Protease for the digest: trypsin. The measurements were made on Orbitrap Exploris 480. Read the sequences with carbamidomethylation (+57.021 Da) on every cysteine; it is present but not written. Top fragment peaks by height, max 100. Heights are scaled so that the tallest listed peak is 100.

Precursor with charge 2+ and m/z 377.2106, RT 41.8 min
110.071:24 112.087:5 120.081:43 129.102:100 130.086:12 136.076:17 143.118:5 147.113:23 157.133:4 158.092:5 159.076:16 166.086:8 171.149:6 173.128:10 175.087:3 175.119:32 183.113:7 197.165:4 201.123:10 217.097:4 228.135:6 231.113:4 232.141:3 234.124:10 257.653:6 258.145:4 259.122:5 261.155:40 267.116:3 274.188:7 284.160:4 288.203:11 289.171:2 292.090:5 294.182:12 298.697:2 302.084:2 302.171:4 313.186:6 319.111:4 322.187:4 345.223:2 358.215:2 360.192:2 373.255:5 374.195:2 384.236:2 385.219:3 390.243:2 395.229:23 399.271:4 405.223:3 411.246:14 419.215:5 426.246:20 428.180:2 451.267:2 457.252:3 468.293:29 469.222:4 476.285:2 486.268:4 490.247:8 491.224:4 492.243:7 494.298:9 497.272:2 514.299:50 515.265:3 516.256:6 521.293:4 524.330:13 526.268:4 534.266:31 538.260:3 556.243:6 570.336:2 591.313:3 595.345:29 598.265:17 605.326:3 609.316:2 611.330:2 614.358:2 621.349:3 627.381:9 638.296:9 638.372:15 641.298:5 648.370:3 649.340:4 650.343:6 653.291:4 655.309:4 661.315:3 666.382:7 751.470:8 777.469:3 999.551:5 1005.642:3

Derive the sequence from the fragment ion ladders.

The precursor ion (m/z 377.2106, charge 2+) has a neutral mass of 752.407 Da.

The y series goes from the C-terminus, and its starting value is water plus a proton (19.018):
y1 147.113: +128.095 = K
y2 294.182: +147.069 = F
y3 395.229: +101.047 = T
y4 494.298: +99.069 = V
y5 595.345: +101.047 = T
y6 666.382: +71.037 = A
From the last y ion to the whole peptide (MH+): 87.03 = S

Peptide matched to the spectrum: SATVTFK, computed mass 752.407 Da.

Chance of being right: 0.99
Fragment assignments: {"y1 +K": 147.113, "y2 +F": 294.182, "y3 +T": 395.229, "y4 +V": 494.298, "y5 +T": 595.345, "y6 +A": 666.382, "b2 +SA": 159.076, "y1-H2O": 129.102, "y1-NH3": 130.086, "y4-H2O": 476.285, "y5-H2O++": 289.171, "y6-H2O": 648.370, "immonium F": 120.081}